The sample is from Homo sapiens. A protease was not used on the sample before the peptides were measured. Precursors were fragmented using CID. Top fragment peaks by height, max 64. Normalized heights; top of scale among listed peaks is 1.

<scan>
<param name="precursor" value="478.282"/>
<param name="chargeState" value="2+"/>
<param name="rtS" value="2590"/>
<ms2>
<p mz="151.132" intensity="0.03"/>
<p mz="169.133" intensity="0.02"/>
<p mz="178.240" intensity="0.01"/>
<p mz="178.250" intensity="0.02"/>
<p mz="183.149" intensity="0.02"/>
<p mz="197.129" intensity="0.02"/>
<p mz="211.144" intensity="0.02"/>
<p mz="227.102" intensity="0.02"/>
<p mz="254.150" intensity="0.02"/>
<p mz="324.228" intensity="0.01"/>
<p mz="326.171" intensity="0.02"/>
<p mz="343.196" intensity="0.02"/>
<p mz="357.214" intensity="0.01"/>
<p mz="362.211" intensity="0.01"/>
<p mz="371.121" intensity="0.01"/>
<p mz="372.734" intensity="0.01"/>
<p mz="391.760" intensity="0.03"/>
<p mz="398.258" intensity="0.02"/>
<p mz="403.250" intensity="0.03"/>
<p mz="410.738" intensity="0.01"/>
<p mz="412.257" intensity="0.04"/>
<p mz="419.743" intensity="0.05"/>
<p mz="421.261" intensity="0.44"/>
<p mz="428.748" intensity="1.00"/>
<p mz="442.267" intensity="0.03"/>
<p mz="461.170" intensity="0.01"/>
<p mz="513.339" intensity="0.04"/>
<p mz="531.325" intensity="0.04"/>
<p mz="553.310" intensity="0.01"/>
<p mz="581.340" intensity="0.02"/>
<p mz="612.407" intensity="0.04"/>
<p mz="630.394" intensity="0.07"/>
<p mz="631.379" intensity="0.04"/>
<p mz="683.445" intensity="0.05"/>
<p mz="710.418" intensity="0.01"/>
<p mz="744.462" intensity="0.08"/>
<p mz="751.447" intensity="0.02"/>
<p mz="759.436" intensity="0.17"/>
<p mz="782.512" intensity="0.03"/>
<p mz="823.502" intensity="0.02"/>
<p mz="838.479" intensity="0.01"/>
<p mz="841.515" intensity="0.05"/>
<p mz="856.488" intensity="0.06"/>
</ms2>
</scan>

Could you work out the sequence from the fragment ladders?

Given a precursor m/z of 478.282 and a charge of 2+, the neutral mass equals 954.549 Da.

The y-ion series, read from the C-terminus, with a start of 19.018 (water plus a proton):
y? 531.325: +512.307 = a gap, not read here
y? 630.394: +99.069 = V
y? 759.436: +129.042 = E
y? 856.488: +97.052 = P
Last y -> MH+ (whole peptide): 99.07 = V

Take a proton (1.007) as the start and read the b series from the N-terminus:
b2 197.129: +196.122 = a gap, perhaps P + V
b3 326.171: +129.042 = E
b5 581.340: +255.169 = a gap, perhaps R + V
b7 751.447: +170.107 = a gap, perhaps A + V, or G + L/I
b8 838.479: +87.032 = S
End of the b ladder to MH+ - H2O: 99.07 = V

b 581.340 plus y 531.325 differs from the neutral mass plus two protons by 156.10 = R

Sequence with mass gaps: VPEVR[170.107 Da]SV.

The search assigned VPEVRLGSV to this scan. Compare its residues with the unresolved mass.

LG accounts for the 170.107 gap (calc. 170.106).
Whole peptide: calculated 954.550 Da, measured 954.549.

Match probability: 0.99
Ions assigned: a2 at 169.133 | b2 at 197.129 | int PE at 227.102 | b3 at 326.171 | y4-H2O at 357.214 | b8-H2O++ at 410.738 | b8++ at 419.743 | y8++ at 428.748 | y5 at 531.325 | b5 at 581.340 | y6 at 630.394 | b7 at 751.447 | y7 at 759.436 | b8 at 838.479 | y8 at 856.488
Likely interfering peptide: ATVAVPLVGK (2+), giving b4 at 343.196 | b5 at 442.267 | y5 at 513.339 | y6 at 612.407 | y7 at 683.445 | y8 at 782.512